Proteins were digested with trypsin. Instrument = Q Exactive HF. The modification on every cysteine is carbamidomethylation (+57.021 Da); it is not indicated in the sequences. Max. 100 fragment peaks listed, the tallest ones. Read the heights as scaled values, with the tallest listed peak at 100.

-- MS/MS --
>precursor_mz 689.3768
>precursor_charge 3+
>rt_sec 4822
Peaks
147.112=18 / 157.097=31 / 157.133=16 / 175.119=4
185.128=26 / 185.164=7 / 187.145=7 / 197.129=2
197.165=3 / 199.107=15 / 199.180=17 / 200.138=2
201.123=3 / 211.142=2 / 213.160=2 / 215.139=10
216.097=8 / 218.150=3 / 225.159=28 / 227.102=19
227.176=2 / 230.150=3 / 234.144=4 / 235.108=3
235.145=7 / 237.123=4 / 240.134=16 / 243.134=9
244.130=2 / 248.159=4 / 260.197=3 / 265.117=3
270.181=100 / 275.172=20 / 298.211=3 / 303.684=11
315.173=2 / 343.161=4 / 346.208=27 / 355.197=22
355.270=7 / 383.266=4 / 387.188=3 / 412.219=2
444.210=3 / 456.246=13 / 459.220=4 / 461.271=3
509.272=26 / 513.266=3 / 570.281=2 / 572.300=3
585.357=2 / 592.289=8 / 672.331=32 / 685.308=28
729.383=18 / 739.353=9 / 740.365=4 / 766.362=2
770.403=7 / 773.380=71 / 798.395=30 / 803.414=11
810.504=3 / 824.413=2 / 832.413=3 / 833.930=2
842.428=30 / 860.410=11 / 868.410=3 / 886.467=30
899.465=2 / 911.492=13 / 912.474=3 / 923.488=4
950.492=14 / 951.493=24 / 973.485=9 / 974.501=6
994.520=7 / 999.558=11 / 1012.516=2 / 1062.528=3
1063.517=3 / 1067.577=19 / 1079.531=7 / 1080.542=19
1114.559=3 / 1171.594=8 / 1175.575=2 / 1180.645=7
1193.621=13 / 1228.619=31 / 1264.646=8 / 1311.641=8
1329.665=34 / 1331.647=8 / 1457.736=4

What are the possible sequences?
1) GVLLPEKTGGDIITYYAGAK	0.99

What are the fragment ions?
y(1) 147.112
y(2) 218.150
y(3) 275.172
y(4) 346.208
y(5) 509.272
y(6) 672.331
y(7) 773.380
y(7)++ 387.188
y(8) 886.467
y(9) 999.558
y(11) 1171.594
y(12) 1228.619
y(13) 1329.665
y(14)++ 729.383
y(16)++ 842.428
b(2) 157.097
b(3) 270.181
b(4) 383.266
b(11) 1067.577
b(12) 1180.645
y(2)-H2O 200.138
y(2)-NH3 201.123
y(13)-H2O 1311.641
b(19)-H2O++ 951.493
a(4) 355.270
int. VL-CO 185.164
int. IT-CO 187.145
int. IT-H2O 197.129
int. PE-CO 199.107
int. LL-CO 199.180
int. LP 211.142
int. VL 213.160
int. IT 215.139
int. TGG 216.097
int. PE 227.102
int. LL 227.176
int. KT 230.150
int. YA 235.108
int. TY-CO 237.123
int. TY 265.117
int. GGDI 343.161
int. PEK 355.197
int. PEKT 456.246
int. PEKTG 513.266
Probable co-eluting peptide: IALEFDNLNVTK (2+), giving b(2) 185.128, y(2) 248.159, b(3) 298.211, y(4) 461.271, y(8) 950.492, y(9) 1079.531